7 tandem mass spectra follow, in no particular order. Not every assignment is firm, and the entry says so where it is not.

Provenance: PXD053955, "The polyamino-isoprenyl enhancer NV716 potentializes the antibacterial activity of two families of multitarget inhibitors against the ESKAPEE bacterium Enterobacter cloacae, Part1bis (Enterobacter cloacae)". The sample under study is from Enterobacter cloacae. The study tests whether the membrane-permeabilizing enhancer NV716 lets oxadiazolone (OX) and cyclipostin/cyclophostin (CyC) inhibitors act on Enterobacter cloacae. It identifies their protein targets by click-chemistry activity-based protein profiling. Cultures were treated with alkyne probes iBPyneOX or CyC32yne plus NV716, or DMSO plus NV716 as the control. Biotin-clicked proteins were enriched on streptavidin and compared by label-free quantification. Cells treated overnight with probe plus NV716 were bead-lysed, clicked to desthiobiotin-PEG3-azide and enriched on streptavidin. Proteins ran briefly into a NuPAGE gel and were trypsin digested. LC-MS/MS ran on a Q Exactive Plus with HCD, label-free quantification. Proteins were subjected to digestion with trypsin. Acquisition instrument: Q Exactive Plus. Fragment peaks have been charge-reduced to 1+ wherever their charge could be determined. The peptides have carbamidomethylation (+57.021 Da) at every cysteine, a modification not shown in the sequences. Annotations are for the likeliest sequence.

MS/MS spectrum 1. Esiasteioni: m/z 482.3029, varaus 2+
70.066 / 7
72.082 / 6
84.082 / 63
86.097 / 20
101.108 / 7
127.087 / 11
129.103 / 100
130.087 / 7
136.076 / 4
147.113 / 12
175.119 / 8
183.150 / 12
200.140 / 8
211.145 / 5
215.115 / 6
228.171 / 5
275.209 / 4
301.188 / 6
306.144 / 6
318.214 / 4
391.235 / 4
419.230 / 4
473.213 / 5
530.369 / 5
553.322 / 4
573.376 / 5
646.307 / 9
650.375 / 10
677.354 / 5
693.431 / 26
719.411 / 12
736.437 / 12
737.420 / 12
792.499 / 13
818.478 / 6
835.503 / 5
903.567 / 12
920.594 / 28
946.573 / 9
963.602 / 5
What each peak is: 147.113 is y1 +K | 318.214 is y2 +K[Carbamyl] | 573.376 is y5 +AAL | 736.437 is y6 +Y | 835.503 is y7 +V | 228.171 is b2 +KV | 391.235 is b3 +Y | 129.103 is y1-H2O | 130.087 is y1-NH3 | 301.188 is y2-NH3 | 719.411 is y6-NH3 | 818.478 is y7-NH3 | 211.145 is b2-NH3 | 101.108 is a1 | 963.602 is precursor | 306.144 is internal-YAA | 419.230 is internal-YAAL | 72.082 is imm V | 84.082 is imm K-NH3 | 86.097 is imm L/I | 136.076 is imm Y
Best match: KVYAALK[Carbamyl]K (0.90)
Theoretical neutral mass: 962.5913 Da; Matched intensity: 61%; Backbone bonds with an ion: 5 of 7; Protein's organism: Enterobacter cloacae; Measured neutral mass: 962.591 Da

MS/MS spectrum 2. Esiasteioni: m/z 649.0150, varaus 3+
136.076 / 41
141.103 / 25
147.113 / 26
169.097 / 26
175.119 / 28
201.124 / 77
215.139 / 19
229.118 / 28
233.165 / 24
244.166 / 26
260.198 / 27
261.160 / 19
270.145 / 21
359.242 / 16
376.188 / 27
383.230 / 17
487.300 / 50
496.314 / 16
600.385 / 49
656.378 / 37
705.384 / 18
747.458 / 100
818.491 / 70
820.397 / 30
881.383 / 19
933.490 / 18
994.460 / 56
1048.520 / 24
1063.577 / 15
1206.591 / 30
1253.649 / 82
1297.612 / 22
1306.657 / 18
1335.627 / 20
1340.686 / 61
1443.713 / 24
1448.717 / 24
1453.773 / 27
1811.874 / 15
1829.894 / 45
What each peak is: 147.113 is y1 +K | 260.198 is y2 +L | 705.384 is y6 | 933.490 is y8 +ID | 1048.520 is y9 +D | 1206.591 is y11 +SA | 1335.627 is y12 +E | 1448.717 is y13 +L | 169.097 is b2 +PA | 270.145 is b3 +T | 383.230 is b4 +L | 496.314 is b5 +L | 141.103 is a2
Best match: PATLLLESADIDSKDDLK at M+1 (0.90)
Theoretical neutral mass: 1943.0099 Da; Matched intensity: 22%; Backbone bonds with an ion: 11 of 17; Measured neutral mass: 1944.023 Da (M+1 peak)

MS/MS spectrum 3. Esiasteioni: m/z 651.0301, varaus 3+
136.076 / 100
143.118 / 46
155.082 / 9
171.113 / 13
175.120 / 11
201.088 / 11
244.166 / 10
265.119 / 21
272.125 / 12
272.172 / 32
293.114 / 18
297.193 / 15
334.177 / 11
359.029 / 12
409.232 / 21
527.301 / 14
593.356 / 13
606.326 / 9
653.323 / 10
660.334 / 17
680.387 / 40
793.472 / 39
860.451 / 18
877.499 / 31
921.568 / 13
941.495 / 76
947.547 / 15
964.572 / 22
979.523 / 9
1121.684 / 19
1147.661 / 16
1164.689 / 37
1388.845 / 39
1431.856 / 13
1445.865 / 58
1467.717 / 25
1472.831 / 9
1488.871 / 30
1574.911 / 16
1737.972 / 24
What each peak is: 175.120 is y1 +R | 272.172 is y2 +P | 409.232 is y3 +H | 593.356 is y5 +AL | 680.387 is y6 +S | 793.472 is y7 +L | 964.572 is y8 +K[Carbamyl] | 1164.689 is y10 +SI | 1431.856 is y13 +PGI | 1488.871 is y14 +G | 171.113 is b2 +GI | 334.177 is b3 +Y | 1147.661 is y10-NH3 | 143.118 is a2 | 155.082 is internal-GP | 265.119 is internal-YE-CO | 293.114 is internal-YE | 136.076 is imm Y
Best match: GIYEGPGISIK[Carbamyl]LSALHPR (0.85)
Theoretical neutral mass: 1950.0687 Da; Matched intensity: 52%; Backbone bonds with an ion: 12 of 17; Measured neutral mass: 1950.068 Da

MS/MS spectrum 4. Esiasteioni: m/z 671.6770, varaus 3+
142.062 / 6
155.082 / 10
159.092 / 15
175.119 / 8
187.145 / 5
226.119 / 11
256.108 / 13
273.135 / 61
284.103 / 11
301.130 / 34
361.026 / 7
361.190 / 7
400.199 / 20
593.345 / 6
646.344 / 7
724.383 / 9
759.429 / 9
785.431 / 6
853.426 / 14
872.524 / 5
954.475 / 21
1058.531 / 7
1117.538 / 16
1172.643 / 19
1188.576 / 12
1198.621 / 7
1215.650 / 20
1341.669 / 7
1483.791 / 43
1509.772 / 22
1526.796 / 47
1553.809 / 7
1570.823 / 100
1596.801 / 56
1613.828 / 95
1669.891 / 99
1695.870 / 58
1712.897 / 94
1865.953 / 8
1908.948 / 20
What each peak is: none
Best match: unknown
Measured neutral mass: 2012.009 Da

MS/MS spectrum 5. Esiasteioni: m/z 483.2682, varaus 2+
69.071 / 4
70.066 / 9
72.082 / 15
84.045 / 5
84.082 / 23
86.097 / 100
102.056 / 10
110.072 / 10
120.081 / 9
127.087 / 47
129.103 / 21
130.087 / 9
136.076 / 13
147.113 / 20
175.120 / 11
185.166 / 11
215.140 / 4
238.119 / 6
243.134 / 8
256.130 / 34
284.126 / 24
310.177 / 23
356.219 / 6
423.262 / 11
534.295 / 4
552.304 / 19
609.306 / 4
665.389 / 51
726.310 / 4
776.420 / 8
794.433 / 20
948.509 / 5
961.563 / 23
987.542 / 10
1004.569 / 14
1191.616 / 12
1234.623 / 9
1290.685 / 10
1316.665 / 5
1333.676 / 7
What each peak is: 147.113 is y1 +K | 310.177 is y2 +Y | 423.262 is y3 +I | 552.304 is y4 +E | 665.389 is y5 +I | 794.433 is y6 +E | 129.103 is y1-H2O | 130.087 is y1-NH3 | 534.295 is y4-H2O | 776.420 is y6-H2O | 284.126 is b2-NH3 | 215.140 is internal-EI-CO | 243.134 is internal-EI | 356.219 is internal-IEI | 84.045 is imm E-H2O | 84.082 is imm K-NH3 | 86.097 is imm L/I | 102.056 is imm E | 136.076 is imm Y
Best match: K[Carbamyl]EIEIYK (0.85) or [Carbamyl]-KEIEIYK (0.05)
Too few site-determining ions to place the modification firmly.
Theoretical neutral mass: 964.5229 Da; Matched intensity: 60%; Backbone bonds with an ion: 6 of 6; Measured neutral mass: 964.522 Da

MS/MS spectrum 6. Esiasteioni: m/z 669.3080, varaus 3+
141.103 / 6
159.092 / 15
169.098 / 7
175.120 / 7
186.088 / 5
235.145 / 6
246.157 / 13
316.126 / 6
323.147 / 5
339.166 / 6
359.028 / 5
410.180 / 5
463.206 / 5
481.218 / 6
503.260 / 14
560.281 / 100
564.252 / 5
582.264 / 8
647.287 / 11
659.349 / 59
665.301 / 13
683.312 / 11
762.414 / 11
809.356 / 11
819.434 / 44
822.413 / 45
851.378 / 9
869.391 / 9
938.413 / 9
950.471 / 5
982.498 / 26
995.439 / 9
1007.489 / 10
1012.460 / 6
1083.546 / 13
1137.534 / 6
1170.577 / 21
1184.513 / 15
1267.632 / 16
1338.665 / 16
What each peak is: none
Best match: no peptide assigned
Measured neutral mass: 2004.902 Da

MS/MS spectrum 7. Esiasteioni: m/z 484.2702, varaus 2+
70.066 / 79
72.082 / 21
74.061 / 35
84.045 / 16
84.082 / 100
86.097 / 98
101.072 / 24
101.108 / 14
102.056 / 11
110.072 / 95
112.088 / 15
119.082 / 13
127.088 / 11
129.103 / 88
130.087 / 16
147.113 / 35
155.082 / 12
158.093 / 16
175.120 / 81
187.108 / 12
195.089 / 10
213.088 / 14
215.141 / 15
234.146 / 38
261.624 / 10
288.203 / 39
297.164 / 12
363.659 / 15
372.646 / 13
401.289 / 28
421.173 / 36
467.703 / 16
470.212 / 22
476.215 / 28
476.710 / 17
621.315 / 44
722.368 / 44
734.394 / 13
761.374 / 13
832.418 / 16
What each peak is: 147.113 is y1 +K | 234.146 is y2 +S | 195.089 is b2 +HG | 261.624 is b5++ +NK[Formyl]G | 621.315 is b6 +V | 734.394 is b7 +I | 129.103 is y1-H2O | 130.087 is y1-NH3 | 215.141 is y4-NH3++ | 72.082 is imm V | 84.082 is imm K-NH3 | 86.097 is imm L/I | 101.108 is imm K | 110.072 is imm H
Best match: HGNK[Formyl]GVISK (0.70) or [Formyl]-HGNKGVISK (0.15)
Too few site-determining ions to place the modification firmly.
Measured neutral mass: 966.526 Da